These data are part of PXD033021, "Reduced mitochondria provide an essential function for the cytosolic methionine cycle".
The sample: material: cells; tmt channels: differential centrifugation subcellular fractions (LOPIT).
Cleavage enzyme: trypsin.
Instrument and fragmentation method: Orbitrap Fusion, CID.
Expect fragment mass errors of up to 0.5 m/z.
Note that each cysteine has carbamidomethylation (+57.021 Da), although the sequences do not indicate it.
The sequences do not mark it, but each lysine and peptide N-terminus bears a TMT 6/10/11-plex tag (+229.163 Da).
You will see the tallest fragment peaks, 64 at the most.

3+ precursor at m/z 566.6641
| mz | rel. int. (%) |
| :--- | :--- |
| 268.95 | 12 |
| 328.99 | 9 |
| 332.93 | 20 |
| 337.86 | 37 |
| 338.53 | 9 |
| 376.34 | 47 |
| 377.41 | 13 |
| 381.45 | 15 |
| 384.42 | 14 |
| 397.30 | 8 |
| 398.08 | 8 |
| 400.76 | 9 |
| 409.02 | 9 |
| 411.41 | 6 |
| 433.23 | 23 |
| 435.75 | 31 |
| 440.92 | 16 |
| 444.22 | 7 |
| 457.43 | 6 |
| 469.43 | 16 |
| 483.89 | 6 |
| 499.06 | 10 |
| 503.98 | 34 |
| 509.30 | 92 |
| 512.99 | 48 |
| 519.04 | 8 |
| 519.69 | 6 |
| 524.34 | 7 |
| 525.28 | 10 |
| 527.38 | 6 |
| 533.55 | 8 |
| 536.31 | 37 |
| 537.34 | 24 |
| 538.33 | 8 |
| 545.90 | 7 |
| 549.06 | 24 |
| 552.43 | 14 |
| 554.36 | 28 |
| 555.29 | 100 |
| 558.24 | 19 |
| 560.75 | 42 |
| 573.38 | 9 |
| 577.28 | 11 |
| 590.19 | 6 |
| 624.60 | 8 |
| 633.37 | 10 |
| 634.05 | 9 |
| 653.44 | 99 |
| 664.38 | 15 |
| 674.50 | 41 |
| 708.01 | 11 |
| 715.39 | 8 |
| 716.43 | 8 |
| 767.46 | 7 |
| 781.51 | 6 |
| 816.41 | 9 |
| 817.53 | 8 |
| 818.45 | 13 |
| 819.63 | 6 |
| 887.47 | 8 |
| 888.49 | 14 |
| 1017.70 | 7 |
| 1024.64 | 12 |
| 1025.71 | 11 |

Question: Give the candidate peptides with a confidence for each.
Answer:
* HGIMVLGSPGSGK [confident, 99%]

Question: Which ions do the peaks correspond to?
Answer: 337.86 [y5^2], 376.34 [y1], 377.41 [y1 iso1], 381.45 [y6^2], 384.42 [b5^2], 433.23 [y2], 440.92 [b6^2], 457.43 [y8-18^2], 469.43 [b7^2], 503.98 [b8-18^2], 509.30 [a3], 512.99 [b8^2], 552.43 [b9-18^2], 560.75 [parent-18^3], 577.28 [y4], 590.19 [b10^2], 624.60 [b11-18^2], 633.37 [b11^2], 674.50 [y5], 767.46 [b5], 818.45 [y7], 819.63 [y7 iso1], 1024.64 [b8]

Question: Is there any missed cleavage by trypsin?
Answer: It has none.

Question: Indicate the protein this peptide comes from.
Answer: Dynein heavy chain 8 (PAPYR_5947, A0ABQ8ULL9), residues 1732 to 1744.

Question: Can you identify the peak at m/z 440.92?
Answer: m/z 440.92 represents b6^2, namely the first 6 residues (HGIMVL), charge 2+.

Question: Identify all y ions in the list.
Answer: y1, y2, y4, y5, y6 and y7.